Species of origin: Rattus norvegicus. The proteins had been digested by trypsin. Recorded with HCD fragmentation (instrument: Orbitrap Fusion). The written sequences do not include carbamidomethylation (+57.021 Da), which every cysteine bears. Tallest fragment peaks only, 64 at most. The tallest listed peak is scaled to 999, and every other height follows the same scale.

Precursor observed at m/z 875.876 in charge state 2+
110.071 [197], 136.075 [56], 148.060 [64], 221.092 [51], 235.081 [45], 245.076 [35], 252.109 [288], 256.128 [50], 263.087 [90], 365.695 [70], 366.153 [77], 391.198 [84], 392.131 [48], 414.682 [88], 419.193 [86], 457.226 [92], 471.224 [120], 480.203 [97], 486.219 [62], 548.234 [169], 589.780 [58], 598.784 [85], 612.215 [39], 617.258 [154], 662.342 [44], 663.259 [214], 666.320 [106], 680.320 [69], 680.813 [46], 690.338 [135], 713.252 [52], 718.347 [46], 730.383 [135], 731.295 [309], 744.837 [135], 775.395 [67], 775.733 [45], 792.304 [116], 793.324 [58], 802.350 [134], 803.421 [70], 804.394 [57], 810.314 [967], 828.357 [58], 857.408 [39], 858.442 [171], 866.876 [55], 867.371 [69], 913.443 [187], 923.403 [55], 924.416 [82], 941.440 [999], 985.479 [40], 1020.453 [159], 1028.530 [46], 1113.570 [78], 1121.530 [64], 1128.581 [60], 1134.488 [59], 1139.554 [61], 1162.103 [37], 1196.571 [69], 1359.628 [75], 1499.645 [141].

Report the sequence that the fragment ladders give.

The precursor m/z of 875.876 at charge 2+ translates to a neutral mass of 1749.737 Da.

y ions: C-terminus first, starting mass water plus a proton (19.018):
y1 148.060: +129.042 = E
y2 263.087: +115.027 = D
y3 392.131: +129.044 = E
y5 612.215: +220.084 = possibly G + Y
y7 810.314: +198.099 = possibly P + T
y8 923.403: +113.089 = L/I
y9 1020.453: +97.050 = P
y10 1134.488: +114.035 = N
y? 1499.645: +365.157 = a stretch of undetermined residues
Gap from the last y ion to MH+: 251.10 = possibly H + N

b-ion series, N-terminus onward, starting at 1.007 (a proton):
b2 252.109: +251.102 = possibly H + N
b4 486.219: +234.110 = possibly A + Y, or F + S, or H + P
b5 617.258: +131.039 = M
b7 828.357: +211.099 = possibly N + P
b8 941.440: +113.083 = L/I
b? 1196.571: +255.131 = a stretch of undetermined residues
b? 1359.628: +163.057 = Y
Spacing between the final b ion and MH+ minus water: 373.11 = a stretch of undetermined residues

From b 1196.571, y 612.215 and the neutral mass: 57.03 = G

So far the sequence reads [251.102][234.110]MNPL[198.099]GYEDE, with masses in place of the unread parts. L is written for L/I.

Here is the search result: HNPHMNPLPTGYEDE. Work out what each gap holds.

HN accounts for the 251.102 gap (calc. 251.102).
PH accounts for the 234.110 gap (calc. 234.112).
PT accounts for the 198.099 gap (calc. 198.100).
Its calculated mass is 1749.742 Da, and the precursor gives 1749.737.

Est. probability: 99%
Fragment assignments: 148.060: y1, 263.087: y2, 392.131: y3, 612.215: y5, 810.314: y7, 923.403: y8, 1020.453: y9, 1134.488: y10, 1499.645: y13, 252.109: b2, 486.219: b4, 617.258: b5, 828.357: b7, 414.682: b7^2, 941.440: b8, 471.224: b8^2, 1196.571: b11, 598.784: b11^2, 1359.628: b12, 680.320: b12^2, 744.837: b13^2, 802.350: b14^2, 245.076: y2-H2O, 792.304: y7-H2O, 235.081: b2-NH3, 924.416: b8-NH3, 1121.530: b10-H2O, 589.780: b11-H2O^2, 913.443: a8, 866.876: parent-H2O^2, 867.371: parent-NH3^2, 221.092: internal-GY, 256.128: internal-PTG, 419.193: internal-PTGY, 480.203: internal-NPHM, 548.234: internal-PTGYE, 663.259: internal-PTGYED, 690.338: internal-PHMNPL, 110.071: imm. H, 136.075: imm. Y